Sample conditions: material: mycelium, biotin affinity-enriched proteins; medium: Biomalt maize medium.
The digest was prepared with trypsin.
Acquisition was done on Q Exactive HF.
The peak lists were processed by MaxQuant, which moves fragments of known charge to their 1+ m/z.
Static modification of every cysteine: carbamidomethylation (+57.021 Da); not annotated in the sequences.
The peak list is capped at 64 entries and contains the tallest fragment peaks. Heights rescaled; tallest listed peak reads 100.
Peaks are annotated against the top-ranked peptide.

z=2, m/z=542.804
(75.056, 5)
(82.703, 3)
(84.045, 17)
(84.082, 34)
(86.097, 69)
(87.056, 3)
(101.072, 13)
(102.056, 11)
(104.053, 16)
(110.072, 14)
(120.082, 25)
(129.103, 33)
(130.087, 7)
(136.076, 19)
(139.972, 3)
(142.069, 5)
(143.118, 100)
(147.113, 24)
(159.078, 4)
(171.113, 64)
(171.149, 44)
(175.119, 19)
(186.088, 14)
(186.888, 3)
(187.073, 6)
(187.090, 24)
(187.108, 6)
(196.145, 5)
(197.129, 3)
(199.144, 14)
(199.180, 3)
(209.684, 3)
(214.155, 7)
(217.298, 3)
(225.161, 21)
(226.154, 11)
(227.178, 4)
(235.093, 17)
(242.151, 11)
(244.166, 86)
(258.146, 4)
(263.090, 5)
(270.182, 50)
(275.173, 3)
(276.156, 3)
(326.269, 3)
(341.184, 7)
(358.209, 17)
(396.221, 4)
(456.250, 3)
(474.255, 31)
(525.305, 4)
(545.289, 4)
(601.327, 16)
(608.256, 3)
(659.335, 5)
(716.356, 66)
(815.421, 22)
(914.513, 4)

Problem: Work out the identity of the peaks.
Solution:
- immonium E-H2O, 84.045
- immonium K-NH3, 84.082
- immonium L/I, 86.097
- immonium N, 87.056
- immonium E, 102.056
- y1-H2O, 129.103
- y1-NH3, 130.087
- a2, 143.118
- y1, 147.113
- b2, 171.113
- int. VV-CO, 171.149
- int. NA, 186.088
- int. VV, 199.144
- y2-H2O, 258.146
- b3, 270.182
- y2, 276.156
- y4-H2O, 456.250
- y4, 474.255
- y5, 545.289
- y6, 659.335
- y7, 716.356
- y8, 815.421

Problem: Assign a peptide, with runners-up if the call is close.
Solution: GIVVGNAPTEK
Reliability: 99%

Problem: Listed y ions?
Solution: y1, y2, y4, y5, y6, y7 and y8.